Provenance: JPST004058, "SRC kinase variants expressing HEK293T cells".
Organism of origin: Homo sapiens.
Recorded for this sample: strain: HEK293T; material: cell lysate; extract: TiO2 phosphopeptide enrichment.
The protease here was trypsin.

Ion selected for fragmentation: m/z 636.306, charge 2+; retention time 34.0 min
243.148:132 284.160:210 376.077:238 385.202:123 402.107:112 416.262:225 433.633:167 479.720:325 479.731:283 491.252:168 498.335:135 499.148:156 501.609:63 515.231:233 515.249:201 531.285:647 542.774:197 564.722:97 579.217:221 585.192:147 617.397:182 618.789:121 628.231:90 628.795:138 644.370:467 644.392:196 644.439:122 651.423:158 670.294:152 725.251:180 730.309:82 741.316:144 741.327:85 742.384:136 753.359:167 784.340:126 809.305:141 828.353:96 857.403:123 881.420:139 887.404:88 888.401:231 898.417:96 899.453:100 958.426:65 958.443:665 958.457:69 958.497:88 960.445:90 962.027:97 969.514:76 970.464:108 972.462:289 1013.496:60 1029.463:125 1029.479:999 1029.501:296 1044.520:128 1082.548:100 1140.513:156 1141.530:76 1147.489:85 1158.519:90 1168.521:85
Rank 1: LEAAY(+79.97)LDLQR
ID confidence: 99%
PTMs: phosphorylation on Y5; Explained intensity: 37%; Backbone bonds with an ion: 7 of 9; Species: Homo sapiens; Observed mass: 1270.597 Da; Residues whose order the peaks leave open: L8-R10
Assignments: 416.262 [y(3)], 531.285 [y(4)], 644.370 [y(5)], 887.404 [y(6)], 958.443 [y(7)], 479.720 [y(7)^2+], 1029.479 [y(8)], 515.249 [y(8)^2+], 1158.519 [y(9)], 385.202 [b(4)], 628.231 [b(5)], 741.327 [b(6)], 1140.513 [y(9)-H2O]